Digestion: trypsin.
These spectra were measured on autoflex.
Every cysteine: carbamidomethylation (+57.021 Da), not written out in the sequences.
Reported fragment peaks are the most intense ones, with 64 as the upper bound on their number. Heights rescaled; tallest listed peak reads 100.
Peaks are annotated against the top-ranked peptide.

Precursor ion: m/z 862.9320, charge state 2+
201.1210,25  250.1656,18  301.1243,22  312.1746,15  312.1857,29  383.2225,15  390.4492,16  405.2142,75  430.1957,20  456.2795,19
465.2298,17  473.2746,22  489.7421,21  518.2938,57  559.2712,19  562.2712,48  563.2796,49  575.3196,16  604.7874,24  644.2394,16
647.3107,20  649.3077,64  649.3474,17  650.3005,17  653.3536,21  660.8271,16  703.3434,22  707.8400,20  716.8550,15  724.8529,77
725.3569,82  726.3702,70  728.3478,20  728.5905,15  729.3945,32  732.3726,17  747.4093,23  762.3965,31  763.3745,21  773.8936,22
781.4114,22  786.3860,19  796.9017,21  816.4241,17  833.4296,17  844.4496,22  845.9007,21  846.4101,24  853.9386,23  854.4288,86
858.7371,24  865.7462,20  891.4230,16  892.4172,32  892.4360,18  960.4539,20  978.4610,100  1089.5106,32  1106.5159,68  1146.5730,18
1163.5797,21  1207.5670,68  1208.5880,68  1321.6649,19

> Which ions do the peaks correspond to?
312.17: y2; 562.27: y4; 649.31: y5; 762.40: y6; 891.42: y7; 978.46: y8; 489.74: y8(2+); 1106.52: y9; 1207.57: y10; 660.83: y11(2+); 724.85: y12(2+); 781.41: y13(2+); 405.21: b3; 518.29: b4; 747.41: b6; 1163.58: b10; 960.45: y8-H2O; 1089.51: y9-NH3; 729.39: b6-H2O; 816.42: b7-H2O; 1146.57: b10-NH3; 853.94: prec-H2O(2+); 854.43: prec-NH3(2+); 201.12: int. LS; 456.28: int. LQLT; 725.36: y12(2+)+i

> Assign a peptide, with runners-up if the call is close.
YLQLTQSELSSYHR
Estimated confidence: 0.99
Also possible: none

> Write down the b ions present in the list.
b3, b4, b6 and b10.

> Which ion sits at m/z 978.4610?
The signal at m/z 978.4610 is annotated y8: the last 8 residues (SELSSYHR), charge 1+.

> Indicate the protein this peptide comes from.
Tetratricopeptide repeat protein 9C (TTC9C, Q8N5M4), residues 147 to 160.

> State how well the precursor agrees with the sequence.
We calculate m/z 862.9338, so the error is -2.0 ppm.